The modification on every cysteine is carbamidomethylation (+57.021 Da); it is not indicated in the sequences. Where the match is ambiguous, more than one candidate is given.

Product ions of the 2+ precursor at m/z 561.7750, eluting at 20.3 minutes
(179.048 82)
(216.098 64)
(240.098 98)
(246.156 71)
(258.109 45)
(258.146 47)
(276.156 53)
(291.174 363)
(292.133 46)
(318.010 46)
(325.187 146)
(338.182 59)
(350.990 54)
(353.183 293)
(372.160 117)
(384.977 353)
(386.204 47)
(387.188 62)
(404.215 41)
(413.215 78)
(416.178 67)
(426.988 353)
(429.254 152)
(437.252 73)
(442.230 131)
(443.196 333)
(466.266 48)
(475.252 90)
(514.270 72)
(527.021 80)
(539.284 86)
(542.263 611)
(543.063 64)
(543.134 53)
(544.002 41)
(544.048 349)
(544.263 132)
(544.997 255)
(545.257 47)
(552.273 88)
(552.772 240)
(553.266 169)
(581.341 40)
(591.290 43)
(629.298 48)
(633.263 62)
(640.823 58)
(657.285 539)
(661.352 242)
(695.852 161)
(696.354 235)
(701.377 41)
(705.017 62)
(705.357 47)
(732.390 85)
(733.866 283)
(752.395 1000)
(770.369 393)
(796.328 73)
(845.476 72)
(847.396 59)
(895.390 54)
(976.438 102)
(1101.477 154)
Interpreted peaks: y2+ +EK = 276.156; y3+ +H = 413.215; y4+ +E = 542.263; y5+ +D = 657.285; y6+ +L = 770.369; y7++ +I = 442.230; b2+ +(pyro)-QQ = 240.098; b3+ +I = 353.183; b4+ +L = 466.266; b7+ +DEH = 847.396; b8+ +E = 976.438; y2-H2O+ = 258.146; a3+ = 325.187; p-H2O++ = 552.772; p-NH3++ = 553.266
Assignment: (pyro)-QQILDEHEK
Conf.: 99%
PTMs: cyclisation to pyroglutamate on the N-terminus; Chemical formula: C48H75N13O18; Monoisotopic mass: 1121.5353 Da; Mass error: +0.1 ppm; Cleavages seen: 7 of 8; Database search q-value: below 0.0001; Order not fixed by the main ion series: Q1-Q2

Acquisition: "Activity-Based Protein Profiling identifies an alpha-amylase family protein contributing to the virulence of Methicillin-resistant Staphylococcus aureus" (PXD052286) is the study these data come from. Sample: Staphylococcus aureus. Proteolytic enzyme: trypsin. The measurements used LTQ Orbitrap as the mass spectrometer and CID for fragmentation.